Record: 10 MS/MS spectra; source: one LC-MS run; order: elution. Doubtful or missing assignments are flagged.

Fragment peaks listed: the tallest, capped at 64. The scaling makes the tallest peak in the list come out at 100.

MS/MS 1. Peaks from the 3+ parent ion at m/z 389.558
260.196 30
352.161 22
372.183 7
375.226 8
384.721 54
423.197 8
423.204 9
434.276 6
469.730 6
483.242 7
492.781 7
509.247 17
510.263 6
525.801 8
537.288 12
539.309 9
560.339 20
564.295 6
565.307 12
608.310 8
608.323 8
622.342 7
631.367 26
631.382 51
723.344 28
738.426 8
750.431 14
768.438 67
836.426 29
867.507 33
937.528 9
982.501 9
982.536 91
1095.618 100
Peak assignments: 1095.618 is y9+, 982.536 is y8+, 768.438 is y6+, 384.721 is y6++, 631.382 is y5+, 867.507 is y7+, 260.196 is y2+, 352.161 is DVH internal, 560.339 is y4+, 509.247 is HAK[Carbamidomethyl]D internal, 750.431 is y6-H2O+, 539.309 is y9-H2O++, 423.197 is DVHA internal, 375.226 is y3+
Ranking: {"ALDVHAK[Carbamidomethyl]DLK": "favoured"}

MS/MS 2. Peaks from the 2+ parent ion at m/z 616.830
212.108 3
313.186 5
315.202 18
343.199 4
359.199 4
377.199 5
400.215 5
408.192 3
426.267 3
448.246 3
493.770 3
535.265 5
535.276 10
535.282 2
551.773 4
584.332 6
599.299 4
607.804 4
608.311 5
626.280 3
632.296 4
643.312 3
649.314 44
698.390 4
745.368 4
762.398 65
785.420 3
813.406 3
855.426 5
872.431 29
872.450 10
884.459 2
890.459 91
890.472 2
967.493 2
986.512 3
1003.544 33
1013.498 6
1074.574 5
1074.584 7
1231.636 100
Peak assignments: 890.459 is y8+, 762.398 is y7+, 649.314 is y6+, 1003.544 is y9+, 315.202 is a4+, 872.450 is y8-H2O+, 535.276 is y5+, 584.332 is b6+, 608.311 is precursor-NH3++, 1074.574 is y10+, 377.199 is y3+, 313.186 is AIQ internal, 632.296 is y6-NH3+, 343.199 is b4+, 745.368 is y7-NH3+, 698.390 is b7+, 359.199 is y3-H2O+, 448.246 is y4+, 493.770 is y9-NH3++, 986.512 is y9-NH3+, 785.420 is b8+, 967.493 is b10-H2O+
Ranking: {"ASAIQLNSAETK": "favoured"}

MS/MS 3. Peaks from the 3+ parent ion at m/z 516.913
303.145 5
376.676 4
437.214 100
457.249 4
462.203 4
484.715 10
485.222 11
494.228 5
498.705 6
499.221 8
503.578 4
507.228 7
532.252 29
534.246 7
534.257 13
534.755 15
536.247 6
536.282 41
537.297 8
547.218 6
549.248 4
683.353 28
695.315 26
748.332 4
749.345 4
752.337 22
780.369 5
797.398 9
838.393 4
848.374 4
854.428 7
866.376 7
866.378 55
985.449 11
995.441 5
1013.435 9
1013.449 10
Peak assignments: 437.214 is y3+, 866.378 is b7+, 536.282 is y4+, 532.252 is b4+, 683.353 is y5+, 695.315 is b5+, 752.337 is b6+, 985.449 is a8+, 1013.449 is b8+, 797.398 is y6+, 507.228 is b8++, 547.218 is PDYGN internal, 303.145 is b2-NH3+, 995.441 is b8-H2O+, 780.369 is y6-NH3+, 376.676 is b6++, 848.374 is b7-H2O+
Ranking: {"YRPDYGNFVFDR": "secure"}
Intensity explained: 72%
Cleavages seen: 6 of 11
Order taken from the database: Y1-D4, F10-R12

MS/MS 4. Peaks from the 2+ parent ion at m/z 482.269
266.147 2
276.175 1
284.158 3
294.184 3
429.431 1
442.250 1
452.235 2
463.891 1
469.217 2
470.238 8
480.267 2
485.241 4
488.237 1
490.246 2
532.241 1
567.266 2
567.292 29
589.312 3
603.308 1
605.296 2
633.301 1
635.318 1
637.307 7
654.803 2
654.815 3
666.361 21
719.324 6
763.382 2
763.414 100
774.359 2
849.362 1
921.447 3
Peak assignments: 763.414 is y6+, 567.292 is y4+, 666.361 is y5+, 470.238 is PVSW internal, 294.184 is y2+, 284.158 is PVS internal
Ranking: {"SLPVSWFK": "secure"}
Intensity explained: 74%
Cleavages seen: 4 of 7
Order taken from the database: S1-L2, S5-W6, F7-K8

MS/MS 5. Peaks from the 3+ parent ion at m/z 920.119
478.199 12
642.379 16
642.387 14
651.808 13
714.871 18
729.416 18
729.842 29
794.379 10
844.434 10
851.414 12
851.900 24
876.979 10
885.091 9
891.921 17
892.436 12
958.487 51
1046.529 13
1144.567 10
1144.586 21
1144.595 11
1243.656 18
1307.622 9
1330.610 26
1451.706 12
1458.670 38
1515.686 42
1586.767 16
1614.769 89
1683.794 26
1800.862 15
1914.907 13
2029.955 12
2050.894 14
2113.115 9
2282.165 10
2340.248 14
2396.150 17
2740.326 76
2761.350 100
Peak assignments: 1614.769 is b16+, 958.487 is y9+, 1515.686 is b15+, 1458.670 is b14+, 729.842 is b14++, 1683.794 is b17-H2O+, 1330.610 is b13+, 1144.586 is y11+, 714.871 is y14++, 1243.656 is y12+, 729.416 is y7+, 2396.150 is y23+, 891.921 is b18-H2O++, 642.379 is y6+, 1586.767 is a16+, 1800.862 is b18+, 1914.907 is b19+, 1046.529 is y20-NH3++, 2029.955 is b20+, 478.199 is b5+, 851.414 is b17++, 844.434 is y8+
Ranking: {"YGAADGN[Deamidated]GHYPLLQGVSVNDSPLDGIK": "probable"}
Intensity explained: 60%
Cleavages seen: 11 of 26
Order taken from the database: Y1-A4, G6-L13, P22-K27

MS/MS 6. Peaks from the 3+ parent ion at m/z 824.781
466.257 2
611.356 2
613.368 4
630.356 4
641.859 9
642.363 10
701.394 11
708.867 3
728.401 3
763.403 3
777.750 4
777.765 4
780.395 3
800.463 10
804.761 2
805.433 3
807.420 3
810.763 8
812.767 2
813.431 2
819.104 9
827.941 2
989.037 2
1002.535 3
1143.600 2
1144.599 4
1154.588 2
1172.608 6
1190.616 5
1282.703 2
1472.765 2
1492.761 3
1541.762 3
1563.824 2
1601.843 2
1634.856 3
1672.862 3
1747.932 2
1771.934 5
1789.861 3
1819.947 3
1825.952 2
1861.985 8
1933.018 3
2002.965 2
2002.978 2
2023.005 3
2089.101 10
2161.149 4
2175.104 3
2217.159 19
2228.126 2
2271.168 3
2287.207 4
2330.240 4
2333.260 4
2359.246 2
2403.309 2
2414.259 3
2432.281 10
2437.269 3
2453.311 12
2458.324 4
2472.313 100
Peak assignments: no assignments
Ranking: unidentified

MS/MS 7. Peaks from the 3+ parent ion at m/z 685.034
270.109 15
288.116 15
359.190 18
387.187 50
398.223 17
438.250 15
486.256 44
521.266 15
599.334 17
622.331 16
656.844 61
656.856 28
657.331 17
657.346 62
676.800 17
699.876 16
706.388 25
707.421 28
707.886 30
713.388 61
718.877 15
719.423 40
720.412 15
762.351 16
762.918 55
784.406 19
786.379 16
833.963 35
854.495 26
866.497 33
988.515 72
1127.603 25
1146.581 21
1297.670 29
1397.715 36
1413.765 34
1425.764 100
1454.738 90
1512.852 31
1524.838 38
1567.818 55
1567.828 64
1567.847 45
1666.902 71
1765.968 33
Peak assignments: no assignments
Ranking: no confident match

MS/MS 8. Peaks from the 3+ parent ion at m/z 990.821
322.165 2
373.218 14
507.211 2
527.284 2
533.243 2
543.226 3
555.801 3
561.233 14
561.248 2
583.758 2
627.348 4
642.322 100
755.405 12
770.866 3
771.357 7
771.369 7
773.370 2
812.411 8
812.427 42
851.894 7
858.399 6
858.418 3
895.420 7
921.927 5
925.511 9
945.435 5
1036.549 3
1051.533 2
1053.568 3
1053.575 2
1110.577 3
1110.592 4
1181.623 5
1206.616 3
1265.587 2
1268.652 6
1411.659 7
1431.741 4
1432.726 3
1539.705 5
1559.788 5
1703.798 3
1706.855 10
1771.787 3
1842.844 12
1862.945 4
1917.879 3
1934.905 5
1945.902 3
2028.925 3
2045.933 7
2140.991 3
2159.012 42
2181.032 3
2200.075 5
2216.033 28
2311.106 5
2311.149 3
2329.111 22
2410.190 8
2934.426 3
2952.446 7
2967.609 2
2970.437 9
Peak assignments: 642.322 is y6+, 812.427 is y8+, 2159.012 is b20+, 2216.033 is b21+, 2329.111 is b22+, 373.218 is y3+, 561.233 is b5+, 1842.844 is b17-H2O+, 755.405 is y7+, 1706.855 is y16+, 2970.437 is precursor+, 925.511 is y9+, 2410.190 is y23+, 2045.933 is b19+, 771.369 is b7+, 1411.659 is b13+, 1268.652 is y13+, 858.399 is b8+, 1559.788 is y15+, 2311.106 is b22-H2O+, 1539.705 is b14+, 1181.623 is y12+, 945.435 is b9+, 2200.075 is y21+, 1431.741 is y14+, 1110.592 is y11+, 1862.945 is y18+, 2140.991 is b20-H2O+, 1917.879 is b18+, 543.226 is b5-H2O+, 1771.787 is b16-H2O+, 1053.568 is y10+, 2028.925 is b19-NH3+, 555.801 is y11++, 1036.549 is y10-NH3+, 533.243 is a5+, 527.284 is y10++
Ranking: {"TIEGC[Carbamidomethyl]PISSYGVFQYSAGQLGLPGDPTR": "secure"}
Intensity explained: 81%
Cleavages seen: 17 of 27
Order taken from the database: T1-C5, P6-I7, G11-V12, P23-D25, P26-R28

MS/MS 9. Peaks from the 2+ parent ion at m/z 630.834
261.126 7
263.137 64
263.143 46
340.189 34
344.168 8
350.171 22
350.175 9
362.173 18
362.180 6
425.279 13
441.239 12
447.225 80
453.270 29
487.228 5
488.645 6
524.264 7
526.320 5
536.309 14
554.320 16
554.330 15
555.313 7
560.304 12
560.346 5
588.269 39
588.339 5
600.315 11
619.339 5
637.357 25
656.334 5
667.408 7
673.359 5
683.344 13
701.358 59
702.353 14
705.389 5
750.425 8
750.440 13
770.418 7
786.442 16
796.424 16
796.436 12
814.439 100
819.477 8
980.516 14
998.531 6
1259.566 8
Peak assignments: 814.439 is b7+, 447.225 is y4+, 263.137 is y2+, 701.358 is b6+, 588.269 is b5+, 340.189 is PEL internal, 453.270 is PELI internal, 637.357 is b6-CH4SO+, 350.171 is y3+, 362.173 is b3+, 786.442 is a7+, 796.424 is b7-H2O+, 980.516 is b9-H2O+, 683.344 is b6-H2O+, 750.440 is b7-CH4SO+, 560.304 is y5+, 344.168 is b3-H2O+, 261.126 is b2+, 998.531 is b9+, 673.359 is a6+
Ranking: {"M[Oxidation]ITPELIPSPF": "secure"}
Intensity explained: 69%
Cleavages seen: 7 of 10
Order taken from the database: M1-I2, P4-E5, P10-F11

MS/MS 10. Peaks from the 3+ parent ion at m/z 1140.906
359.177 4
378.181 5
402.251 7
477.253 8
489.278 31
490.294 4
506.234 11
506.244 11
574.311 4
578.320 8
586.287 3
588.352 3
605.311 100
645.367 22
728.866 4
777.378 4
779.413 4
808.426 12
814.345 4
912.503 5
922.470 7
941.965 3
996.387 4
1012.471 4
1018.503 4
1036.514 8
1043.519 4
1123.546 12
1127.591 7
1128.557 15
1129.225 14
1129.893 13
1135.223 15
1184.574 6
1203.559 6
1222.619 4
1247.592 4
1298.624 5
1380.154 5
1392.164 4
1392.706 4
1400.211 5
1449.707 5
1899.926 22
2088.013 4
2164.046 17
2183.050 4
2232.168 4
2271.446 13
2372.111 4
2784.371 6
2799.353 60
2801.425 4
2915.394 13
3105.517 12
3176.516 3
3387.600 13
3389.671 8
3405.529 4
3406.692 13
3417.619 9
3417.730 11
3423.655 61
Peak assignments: 605.311 is b5+, 489.278 is y4+, 1899.926 is y17+, 645.367 is y6+, 1123.546 is y10+, 808.426 is y7+, 506.244 is b4+, 1036.514 is y9+, 402.251 is y3+, 922.470 is y8+, 359.177 is b3+, 728.866 is y13++, 1222.619 is y11+, 1018.503 is y9-H2O+, 941.965 is y17-NH3++, 588.352 is y5+
Ranking: {"VQMFVP[Oxidation]PLSQDYVSLNESFVSNNYGVSINR at M+1": "uncertain", "VQMFVPP[Oxidation]LSQDYVSLNESFVSNNYGVSINR at M+1": "uncertain"}

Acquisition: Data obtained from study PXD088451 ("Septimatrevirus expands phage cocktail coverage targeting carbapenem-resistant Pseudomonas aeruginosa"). Digestion protease: trypsin. Instrument used: timsTOF HT.